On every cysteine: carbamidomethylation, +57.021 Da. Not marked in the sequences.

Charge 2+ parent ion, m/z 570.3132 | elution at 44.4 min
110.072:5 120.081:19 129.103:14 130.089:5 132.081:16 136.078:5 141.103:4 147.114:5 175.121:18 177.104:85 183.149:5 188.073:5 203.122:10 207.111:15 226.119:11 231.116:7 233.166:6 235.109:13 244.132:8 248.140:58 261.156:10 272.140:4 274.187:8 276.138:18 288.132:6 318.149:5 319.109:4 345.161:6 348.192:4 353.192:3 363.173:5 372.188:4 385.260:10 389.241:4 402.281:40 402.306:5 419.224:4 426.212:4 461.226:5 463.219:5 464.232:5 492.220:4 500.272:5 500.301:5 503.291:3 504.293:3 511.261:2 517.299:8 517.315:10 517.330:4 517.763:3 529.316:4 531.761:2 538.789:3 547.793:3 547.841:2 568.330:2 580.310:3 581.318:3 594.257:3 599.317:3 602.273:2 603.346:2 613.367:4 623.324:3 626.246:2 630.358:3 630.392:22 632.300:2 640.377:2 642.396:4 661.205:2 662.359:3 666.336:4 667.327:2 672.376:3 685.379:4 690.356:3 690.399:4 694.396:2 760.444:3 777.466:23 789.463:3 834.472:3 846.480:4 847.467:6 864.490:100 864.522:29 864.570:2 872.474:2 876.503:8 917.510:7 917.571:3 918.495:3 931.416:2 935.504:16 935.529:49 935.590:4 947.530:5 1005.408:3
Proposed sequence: FSQFIDVKR [secure, 99%]
Chemical formula: C53H82N14O14
Monoisotopic mass: 1138.6135 Da
Precursor mass error: -1.4 ppm
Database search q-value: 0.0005
Precursor neutral mass: 1138.612 Da
Order not fixed by the main ion series: F1-S2, V7-K8
Matched peaks:
| m/z | ion |
|---|---|
| 402.281 | y_3 |
| 777.466 | y_6 |
| 630.392 | y_5 |
| 120.081 | F immonium |
| 175.121 | y_1 |
| 207.111 | a_2 |
| 235.109 | b_2 |
| 517.315 | y_4 |
| 385.260 | y_3-NH3 |
| 345.161 | b_3-H2O |
| 363.173 | b_3 |
| 613.367 | y_5-NH3 |
| 389.241 | y_6^2 |
| 492.220 | b_4-H2O |
| 760.444 | y_6-NH3 |
| 623.324 | b_5 |

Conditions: The sample comes from Mus musculus. Protein digestion was performed with trypsin. Note that the instrument was TripleTOF 5600.